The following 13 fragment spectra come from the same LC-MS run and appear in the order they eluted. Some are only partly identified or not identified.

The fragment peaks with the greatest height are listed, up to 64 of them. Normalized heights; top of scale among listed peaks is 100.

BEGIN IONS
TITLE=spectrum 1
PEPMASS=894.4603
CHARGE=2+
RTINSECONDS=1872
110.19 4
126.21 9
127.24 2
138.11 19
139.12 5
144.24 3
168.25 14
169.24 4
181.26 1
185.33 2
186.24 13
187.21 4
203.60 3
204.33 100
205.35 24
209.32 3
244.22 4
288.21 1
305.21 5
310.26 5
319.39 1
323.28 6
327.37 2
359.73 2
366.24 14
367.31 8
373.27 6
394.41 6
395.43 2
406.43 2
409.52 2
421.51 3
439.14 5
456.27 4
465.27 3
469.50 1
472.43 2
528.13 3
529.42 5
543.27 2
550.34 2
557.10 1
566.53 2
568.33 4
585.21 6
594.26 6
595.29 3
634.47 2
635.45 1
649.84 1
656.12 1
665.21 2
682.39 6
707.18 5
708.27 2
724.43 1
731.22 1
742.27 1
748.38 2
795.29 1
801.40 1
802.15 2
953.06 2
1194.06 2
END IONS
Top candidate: GQHAAEIQPLAQSHATK via the M+1 peak
Confidence: fairly confident
Modifications: none | Elemental formula: C76H123N25O25 | Calculated monoisotopic mass: 1785.9122 Da | Cleavages seen: 7 of 16 | Protein: Myoglobin (Mb, P04247) | Position in protein: 81-97 | Species: Mus musculus
Peak assignments: immonium H = 110.19 | b_2-H2O = 168.25 | b_2 = 186.24 | b_3-H2O = 305.21 | b_3 = 323.28 | a_4 = 366.24 | b_4 = 394.41 | b_4 isotope = 395.43 | y_4-NH3 = 439.14 | y_4 = 456.27 | b_5 = 465.27 | y_5 = 543.27 | b_6 = 594.26 | b_6 isotope = 595.29

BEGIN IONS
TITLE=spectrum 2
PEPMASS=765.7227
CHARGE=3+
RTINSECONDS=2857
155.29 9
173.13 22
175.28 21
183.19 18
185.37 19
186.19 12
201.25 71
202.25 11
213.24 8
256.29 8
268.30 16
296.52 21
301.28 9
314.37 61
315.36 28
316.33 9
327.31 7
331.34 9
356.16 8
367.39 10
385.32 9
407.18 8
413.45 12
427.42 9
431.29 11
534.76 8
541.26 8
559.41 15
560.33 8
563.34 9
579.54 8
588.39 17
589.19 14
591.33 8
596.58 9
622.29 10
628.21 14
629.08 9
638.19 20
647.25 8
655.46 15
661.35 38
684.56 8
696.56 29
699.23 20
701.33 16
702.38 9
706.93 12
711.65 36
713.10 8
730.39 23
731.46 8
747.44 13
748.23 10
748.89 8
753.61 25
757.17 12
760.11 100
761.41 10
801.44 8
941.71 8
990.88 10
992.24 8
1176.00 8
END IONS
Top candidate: EAIVNSC(cam)VFVHQTLHQANAR via the M+1 peak
Confidence: fairly confident
Modifications: carbamidomethylation on C7 | Elemental formula: C98H156N32O30S | Calculated monoisotopic mass: 2293.1386 Da | Cleavages seen: 10 of 19
Peak assignments: y_1 = 175.28 | b_2-H2O = 183.19 | b_2 = 201.25 | b_3 = 314.37 | b_4 or y_4-H2O = 413.45 | y_4 = 431.29 | y_5 = 559.41 | y_10-H2O^2 or b_15^3 = 579.54 | y_10^2 = 588.39 | y_11^2 = 638.19 | y_17^3 = 661.35 | y_6 = 696.56 | y_12^2 = 711.65 | y_16^2 = 941.71

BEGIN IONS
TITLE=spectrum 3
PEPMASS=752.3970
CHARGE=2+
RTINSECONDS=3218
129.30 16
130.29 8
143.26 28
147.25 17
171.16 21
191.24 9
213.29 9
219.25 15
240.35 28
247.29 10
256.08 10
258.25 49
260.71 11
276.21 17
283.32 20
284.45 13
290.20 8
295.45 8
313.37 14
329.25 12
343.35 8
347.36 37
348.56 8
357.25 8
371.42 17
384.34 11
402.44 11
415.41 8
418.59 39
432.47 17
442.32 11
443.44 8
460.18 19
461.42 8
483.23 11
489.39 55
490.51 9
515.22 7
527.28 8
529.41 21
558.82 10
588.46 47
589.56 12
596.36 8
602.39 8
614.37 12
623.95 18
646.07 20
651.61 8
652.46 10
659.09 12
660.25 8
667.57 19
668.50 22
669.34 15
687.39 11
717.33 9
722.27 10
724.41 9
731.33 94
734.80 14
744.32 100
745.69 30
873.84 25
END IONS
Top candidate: GLSMAK(carb)EGVVAAAEK
Confidence: fairly confident
Modifications: carbamylation on K6 | Elemental formula: C63H110N18O22S | Calculated monoisotopic mass: 1502.7763 Da | Error: +2.1 ppm | Cleavages seen: 10 of 14
Peak assignments: y_1-H2O = 129.30 | a_2 = 143.26 | y_1 = 147.25 | b_2 = 171.16 | b_3-H2O = 240.35 | b_3 = 258.25 | y_2 = 276.21 | y_3-H2O = 329.25 | y_3 = 347.36 | b_4-H2O = 371.42 | y_4 = 418.59 | b_5-H2O = 442.32 | b_5 = 460.18 | y_5 = 489.39 | y_5 isotope = 490.51 | y_6 = 588.46 | y_6 isotope = 589.56 | b_6-NH3 = 614.37 | y_12^2 = 623.95 | y_13^2 = 667.57 | y_7 = 687.39

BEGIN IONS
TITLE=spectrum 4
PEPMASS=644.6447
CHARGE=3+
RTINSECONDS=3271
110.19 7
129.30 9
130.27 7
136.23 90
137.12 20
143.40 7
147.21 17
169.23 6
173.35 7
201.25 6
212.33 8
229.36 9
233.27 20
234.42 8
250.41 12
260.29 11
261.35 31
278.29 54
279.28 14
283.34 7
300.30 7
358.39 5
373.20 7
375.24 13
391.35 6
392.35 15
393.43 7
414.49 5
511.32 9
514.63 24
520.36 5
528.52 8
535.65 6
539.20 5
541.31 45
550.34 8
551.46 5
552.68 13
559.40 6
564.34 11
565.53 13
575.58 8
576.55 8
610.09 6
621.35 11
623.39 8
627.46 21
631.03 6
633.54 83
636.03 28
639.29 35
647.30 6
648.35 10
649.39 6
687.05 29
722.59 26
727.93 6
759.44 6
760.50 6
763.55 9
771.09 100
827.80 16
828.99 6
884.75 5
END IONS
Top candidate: YNNPAMLHN(deam)IDQEMLK
Confidence: tentative
Alternatives: YNNPAMLHNIDQEMLK via the M+1 peak (doubtful); YNNPAMLHNIDQ(deam)EMLK (doubtful)
Peak assignments (first sequence): immonium H = 110.19 | y_1-H2O = 129.30 | immonium Y = 136.23 | y_1 = 147.21 | y_2 = 260.29 | b_2 = 278.29 | b_3-NH3 = 375.24 | y_3 = 391.35 | b_3 = 392.35 | y_13^3 = 514.63 | y_4 = 520.36 | y_14^3 = 552.68 | y_10^2 = 621.35 | y_5 = 648.35 | y_11^2 = 687.05 | y_12^2 = 722.59 | y_6 = 763.55 | y_13^2 = 771.09

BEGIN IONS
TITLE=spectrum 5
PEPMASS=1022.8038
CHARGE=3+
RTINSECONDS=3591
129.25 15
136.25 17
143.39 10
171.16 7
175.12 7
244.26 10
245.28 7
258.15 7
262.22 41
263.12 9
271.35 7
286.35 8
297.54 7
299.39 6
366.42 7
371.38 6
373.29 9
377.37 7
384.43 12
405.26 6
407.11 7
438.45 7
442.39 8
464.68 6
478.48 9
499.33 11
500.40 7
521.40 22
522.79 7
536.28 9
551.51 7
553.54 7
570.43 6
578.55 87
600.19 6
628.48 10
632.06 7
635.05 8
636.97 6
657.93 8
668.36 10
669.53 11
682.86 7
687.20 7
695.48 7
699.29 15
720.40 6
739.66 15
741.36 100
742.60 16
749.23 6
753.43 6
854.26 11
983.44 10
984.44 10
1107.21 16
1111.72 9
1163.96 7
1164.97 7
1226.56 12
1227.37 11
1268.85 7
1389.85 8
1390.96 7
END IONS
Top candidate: KAALDEAQGVGLDSTGYYDQEIYGGSDSR via the M+1 peak
Confidence: leaning
Alternatives: KAALDEAQ(deam)GVGLDSTGYYDQEIYGGSDSR (doubtful)
Peak assignments (first sequence): y_1 = 175.12 | y_2-H2O = 244.26 | y_2 = 262.22 | b_3 = 271.35 | b_4-H2O = 366.42 | y_7^2 = 371.38 | y_3 = 377.37 | b_4 = 384.43 | b_5 = 499.33 | y_5 = 521.40 | y_6 = 578.55 | b_6 = 628.48 | b_13^2 = 635.05 | b_14-H2O^2 = 669.53 | y_12^2 = 695.48 | b_7 = 699.29 | y_7 = 741.36 | y_8 = 854.26 | y_9 = 983.44 | y_10 or y_21-NH3^2 = 1111.72 | y_11 = 1226.56 | y_11 isotope = 1227.37 | b_13 = 1268.85 | y_12 or y_26-NH3^2 = 1389.85

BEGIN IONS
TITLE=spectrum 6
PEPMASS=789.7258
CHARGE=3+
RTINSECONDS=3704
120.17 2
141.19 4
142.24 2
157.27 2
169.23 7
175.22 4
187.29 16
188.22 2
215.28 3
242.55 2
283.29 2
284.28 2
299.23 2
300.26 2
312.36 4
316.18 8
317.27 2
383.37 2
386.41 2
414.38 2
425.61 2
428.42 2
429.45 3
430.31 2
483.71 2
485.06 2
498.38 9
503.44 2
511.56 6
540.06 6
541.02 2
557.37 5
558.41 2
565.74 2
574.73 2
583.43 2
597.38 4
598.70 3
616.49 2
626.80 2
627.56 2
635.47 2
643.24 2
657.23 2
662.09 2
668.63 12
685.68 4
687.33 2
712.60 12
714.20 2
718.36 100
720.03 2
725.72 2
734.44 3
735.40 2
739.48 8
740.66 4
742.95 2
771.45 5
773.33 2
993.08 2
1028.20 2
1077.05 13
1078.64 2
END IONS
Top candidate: DVPAFLQQ(deam)SQSSGPGQAAVWHR
Confidence: doubtful
Alternatives: DVPAFLQQSQSSGPGQAAVWHR via the M+1 peak (doubtful); DVPAFLQQSQ(deam)SSGPGQAAVWHR (doubtful); DVPAFLQ(deam)QSQSSGPGQAAVWHR (doubtful)
Protein: 26S proteasome non-ATPase regulatory subunit 13 (Psmd13, Q9WVJ2) | Position in protein: 3-24 | Species: Mus musculus
Peak assignments (first sequence): immonium F = 120.17 | y_1 = 175.22 | a_2 = 187.29 | b_2 = 215.28 | a_3 = 284.28 | y_3 = 498.38 | y_9^2 = 511.56 | y_10^2 = 540.06 | y_4 = 597.38 | y_5 = 668.63 | y_20-H2O^3 = 712.60 | y_20^3 = 718.36 | y_14^2 = 734.44 | y_6 = 739.48 | y_6 isotope = 740.66 | b_7 = 771.45 | y_20^2 = 1077.05 | y_10 = 1078.64

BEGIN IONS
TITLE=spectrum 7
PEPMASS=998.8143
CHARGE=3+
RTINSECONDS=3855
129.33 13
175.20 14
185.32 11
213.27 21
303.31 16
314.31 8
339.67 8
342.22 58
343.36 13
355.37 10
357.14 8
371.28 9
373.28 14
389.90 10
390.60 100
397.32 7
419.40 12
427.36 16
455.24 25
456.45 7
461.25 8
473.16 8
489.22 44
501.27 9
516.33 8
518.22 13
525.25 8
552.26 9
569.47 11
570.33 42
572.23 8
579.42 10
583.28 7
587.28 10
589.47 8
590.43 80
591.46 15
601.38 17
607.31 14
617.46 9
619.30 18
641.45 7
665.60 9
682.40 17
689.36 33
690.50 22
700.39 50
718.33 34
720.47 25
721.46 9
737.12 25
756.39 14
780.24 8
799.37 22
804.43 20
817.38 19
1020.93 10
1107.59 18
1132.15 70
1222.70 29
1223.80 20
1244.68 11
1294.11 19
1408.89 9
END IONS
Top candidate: KLDSYLNSPLPDEIDADSSEDVTVSQR via the M+1 peak
Confidence: fairly confident
Modifications: none | Elemental formula: C126H201N33O51 | Calculated monoisotopic mass: 2992.4149 Da | Cleavages seen: 15 of 26 | Protein: Chloride intracellular channel protein 6 (Clic6, Q8BHB9) | Position in protein: 494-520 | Species: Mus musculus
Peak assignments: y_1 = 175.20 | y_2 = 303.31 | b_3 = 357.14 | y_3-NH3 = 373.28 | y_3 = 390.60 | b_4-NH3 = 427.36 | b_8^2 = 461.25 | y_4 = 489.22 | y_5-H2O = 572.23 | a_5 = 579.42 | b_5-H2O = 589.47 | y_5 = 590.43 | y_5 isotope = 591.46 | b_5 = 607.31 | y_6 = 689.36 | b_6 = 720.47 | b_6 isotope = 721.46 | b_13^2 = 737.12 | y_7 = 804.43 | y_10 = 1107.59 | y_11 = 1222.70 | y_11 isotope = 1223.80 | y_13 = 1408.89

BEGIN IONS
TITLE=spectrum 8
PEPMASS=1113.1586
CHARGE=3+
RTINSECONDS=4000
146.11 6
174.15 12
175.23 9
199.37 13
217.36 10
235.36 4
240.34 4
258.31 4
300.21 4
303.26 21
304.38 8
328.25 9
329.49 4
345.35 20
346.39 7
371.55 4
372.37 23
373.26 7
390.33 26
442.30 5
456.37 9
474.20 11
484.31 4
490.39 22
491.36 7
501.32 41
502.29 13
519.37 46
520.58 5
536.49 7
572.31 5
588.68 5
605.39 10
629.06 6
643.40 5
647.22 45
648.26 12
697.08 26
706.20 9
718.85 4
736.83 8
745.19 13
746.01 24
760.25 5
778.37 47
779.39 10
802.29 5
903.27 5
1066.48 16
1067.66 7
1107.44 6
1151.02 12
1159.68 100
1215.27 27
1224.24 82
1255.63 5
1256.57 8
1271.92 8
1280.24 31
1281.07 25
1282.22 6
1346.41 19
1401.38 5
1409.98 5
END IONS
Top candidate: (carb)-MESEQMLEGQTQVAENPHSEYGLTDSVER
Confidence: doubtful
Peak assignments: y_5^2 = 303.26 | b_6^2 = 390.33 | y_4 = 490.39 | y_4 isotope = 491.36 | y_5 = 605.39 | y_12^2 = 697.08 | y_6 = 706.20 | y_19^2 = 1066.48 | prec-H2O^3 = 1107.44 | y_11 = 1255.63 | y_23^2 = 1280.24 | y_25^2 = 1409.98

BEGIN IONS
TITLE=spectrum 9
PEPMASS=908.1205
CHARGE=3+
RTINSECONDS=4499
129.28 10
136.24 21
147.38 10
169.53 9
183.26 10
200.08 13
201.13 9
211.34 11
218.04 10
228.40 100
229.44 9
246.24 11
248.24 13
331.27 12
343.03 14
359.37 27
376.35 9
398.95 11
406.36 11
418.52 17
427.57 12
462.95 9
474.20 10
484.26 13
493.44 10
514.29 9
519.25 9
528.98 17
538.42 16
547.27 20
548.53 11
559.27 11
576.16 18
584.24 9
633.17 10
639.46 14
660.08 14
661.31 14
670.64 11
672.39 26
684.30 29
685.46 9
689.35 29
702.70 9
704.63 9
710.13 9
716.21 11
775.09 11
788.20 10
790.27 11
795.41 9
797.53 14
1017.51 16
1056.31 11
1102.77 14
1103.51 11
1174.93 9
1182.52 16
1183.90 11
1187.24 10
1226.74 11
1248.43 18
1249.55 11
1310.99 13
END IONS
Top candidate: INMC(cam)GLTTK(carb)NLDYVATSIHEAVTK
Confidence: leaning
Peak assignments: immonium Y = 136.24 | y_1 = 147.38 | b_2 = 228.40 | y_2 = 248.24 | a_3 = 331.27 | y_6^2 = 343.03 | b_3 = 359.37 | y_4 = 418.52 | y_9^2 = 493.44 | b_4 = 519.25 | y_10^2 = 528.98 | y_5 = 547.27 | b_5-NH3 = 559.27 | b_5 = 576.16 | y_12^2 = 660.08 | b_6-NH3 = 672.39 | y_6 = 684.30 | y_6 isotope = 685.46 | b_6 = 689.35 | b_7 = 790.27 | y_7 = 797.53 | y_18^2 = 1017.51 | y_20^2 = 1102.77 | y_22^2 = 1248.43

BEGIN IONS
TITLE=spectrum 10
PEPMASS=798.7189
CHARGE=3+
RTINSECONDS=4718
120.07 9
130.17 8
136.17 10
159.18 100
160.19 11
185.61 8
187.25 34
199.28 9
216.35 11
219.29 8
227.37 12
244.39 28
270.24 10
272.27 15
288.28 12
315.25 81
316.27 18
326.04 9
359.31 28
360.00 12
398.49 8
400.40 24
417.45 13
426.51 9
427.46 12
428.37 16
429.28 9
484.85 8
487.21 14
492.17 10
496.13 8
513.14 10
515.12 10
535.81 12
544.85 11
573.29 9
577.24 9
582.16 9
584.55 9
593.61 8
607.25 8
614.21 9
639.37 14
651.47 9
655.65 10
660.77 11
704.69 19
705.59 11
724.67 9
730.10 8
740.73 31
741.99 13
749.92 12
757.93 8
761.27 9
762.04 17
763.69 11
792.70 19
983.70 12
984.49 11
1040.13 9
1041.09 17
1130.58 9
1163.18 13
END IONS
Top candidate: AGWLDSELNMFTHQYLQPSR via the M+1 peak
Confidence: leaning
Alternatives: AGWLDSELNMFTHQ(deam)YLQPSR (doubtful)
Either deamidation, or the instrument picked a heavier isotope.
Peak assignments (first sequence): immonium F = 120.07 | immonium Y = 136.17 | immonium W = 159.18 | b_3 = 315.25 | y_3 = 359.31 | y_10^3 = 426.51 | b_4 = 428.37 | y_4 = 487.21 | y_11^2 = 704.69 | y_6 = 763.69 | prec-H2O^3 = 792.70 | y_16^2 = 983.70 | y_17^2 = 1040.13

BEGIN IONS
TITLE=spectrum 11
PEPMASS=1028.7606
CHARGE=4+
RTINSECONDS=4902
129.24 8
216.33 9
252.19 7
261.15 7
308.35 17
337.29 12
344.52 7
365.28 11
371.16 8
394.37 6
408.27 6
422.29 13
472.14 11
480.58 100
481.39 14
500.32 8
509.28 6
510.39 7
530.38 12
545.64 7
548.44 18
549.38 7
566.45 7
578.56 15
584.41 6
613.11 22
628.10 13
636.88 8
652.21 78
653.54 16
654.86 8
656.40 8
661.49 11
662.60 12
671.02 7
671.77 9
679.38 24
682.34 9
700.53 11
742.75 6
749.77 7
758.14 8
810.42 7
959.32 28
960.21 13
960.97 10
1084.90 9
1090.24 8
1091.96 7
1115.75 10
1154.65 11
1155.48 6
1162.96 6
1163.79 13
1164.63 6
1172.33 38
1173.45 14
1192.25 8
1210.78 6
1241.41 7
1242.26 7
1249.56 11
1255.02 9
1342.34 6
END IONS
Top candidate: SQQQKPEEEAVSSSQSPTATEIPGPLGSGLMPPLPFFNK via the M+1 peak
Confidence: tentative
Alternatives: SQQQKPEEEAVSSSQ(deam)SPTATEIPGPLGSGLMPPLPFFNK (doubtful)
Either deamidation, or the instrument picked a heavier isotope.
Peak assignments (first sequence): y_2 = 261.15 | y_3 = 408.27 | b_4 = 472.14 | y_8^2 = 480.58 | y_9^2 = 545.64 | b_10^2 = 578.56 | y_5 = 652.21 | b_6-H2O = 679.38 | y_8 = 959.32 | y_8 isotope = 960.21 | y_21^2 = 1091.96 | b_21^2 = 1115.75 | b_22-H2O^2 = 1162.96 | b_22^2 = 1172.33 | b_24^2 = 1249.56

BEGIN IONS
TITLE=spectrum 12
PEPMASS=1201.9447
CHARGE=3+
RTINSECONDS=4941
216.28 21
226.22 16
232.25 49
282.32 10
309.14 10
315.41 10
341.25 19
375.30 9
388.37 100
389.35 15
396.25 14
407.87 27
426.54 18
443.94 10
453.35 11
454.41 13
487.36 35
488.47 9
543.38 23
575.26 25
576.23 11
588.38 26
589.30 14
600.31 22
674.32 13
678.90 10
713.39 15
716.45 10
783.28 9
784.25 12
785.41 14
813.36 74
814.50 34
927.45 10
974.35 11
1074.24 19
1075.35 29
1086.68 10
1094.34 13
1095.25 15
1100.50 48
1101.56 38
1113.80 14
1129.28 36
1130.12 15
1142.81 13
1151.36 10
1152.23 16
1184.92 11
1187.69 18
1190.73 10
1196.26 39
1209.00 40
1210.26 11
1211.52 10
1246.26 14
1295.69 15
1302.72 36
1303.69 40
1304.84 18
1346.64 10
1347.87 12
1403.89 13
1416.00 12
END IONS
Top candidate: LNSKPQDLTDAYGPPSNFLEIDIFNPQTVGVGR via the M+1 peak
Confidence: tentative
Alternatives: LN(deam)SKPQDLTDAYGPPSNFLEIDIFNPQTVGVGR (doubtful); LNSKPQ(deam)DLTDAYGPPSNFLEIDIFNPQTVGVGR (doubtful)
Peak assignments (first sequence): y_2 = 232.25 | y_4 = 388.37 | y_4 isotope = 389.35 | y_5 = 487.36 | y_5 isotope = 488.47 | y_6 = 588.38 | y_7 = 716.45 | b_7 = 783.28 | y_8 = 813.36 | y_8 isotope = 814.50 | y_9 = 927.45 | y_20^2 = 1100.50 | y_21^2 = 1129.28 | b_21^2 = 1151.36 | y_11 = 1187.69 | b_22^2 = 1209.00 | y_23^2 = 1246.26 | y_12 = 1302.72 | y_24^2 = 1303.69 | b_12 = 1346.64 | b_13 = 1403.89 | y_13 = 1416.00

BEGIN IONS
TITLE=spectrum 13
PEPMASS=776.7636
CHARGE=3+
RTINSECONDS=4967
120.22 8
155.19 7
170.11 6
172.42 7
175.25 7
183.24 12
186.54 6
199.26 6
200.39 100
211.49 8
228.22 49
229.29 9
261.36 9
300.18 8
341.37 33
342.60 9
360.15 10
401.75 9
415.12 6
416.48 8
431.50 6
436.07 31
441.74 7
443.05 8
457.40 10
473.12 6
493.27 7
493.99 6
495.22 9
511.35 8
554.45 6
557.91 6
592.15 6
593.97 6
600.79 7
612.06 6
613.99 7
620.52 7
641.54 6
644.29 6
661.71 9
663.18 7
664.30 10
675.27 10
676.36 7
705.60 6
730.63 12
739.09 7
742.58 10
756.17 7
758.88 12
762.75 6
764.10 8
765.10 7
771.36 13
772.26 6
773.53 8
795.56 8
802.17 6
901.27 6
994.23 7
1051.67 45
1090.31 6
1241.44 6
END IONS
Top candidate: NILSTPIMN(deam)GKDVVAVIMAVNK
Confidence: doubtful
Peak assignments: a_2 = 200.39 | b_2 = 228.22 | y_2 = 261.36 | b_3 = 341.37 | y_3 = 360.15 | y_4 = 431.50 | b_8^2 = 436.07 | b_5-H2O = 511.35 | y_12^2 = 644.29 | y_6 = 675.27 | b_14^2 = 742.58 | y_15^2 = 795.56

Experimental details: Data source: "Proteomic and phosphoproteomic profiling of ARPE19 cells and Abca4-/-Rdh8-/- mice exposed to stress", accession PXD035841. Organisms in this study: Homo sapiens and Mus musculus. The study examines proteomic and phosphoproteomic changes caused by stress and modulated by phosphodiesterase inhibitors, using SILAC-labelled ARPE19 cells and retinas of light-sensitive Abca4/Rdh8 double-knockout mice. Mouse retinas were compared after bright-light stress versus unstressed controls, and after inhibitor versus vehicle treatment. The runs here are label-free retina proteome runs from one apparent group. Sample conditions: genotype: Abca4-/-Rdh8-/- double knockout; material: retina. The digestion used trypsin. Instrument = Orbitrap Fusion Lumos; fragmentation = HCD. Fragment masses are of low resolution, good to about 0.5 m/z.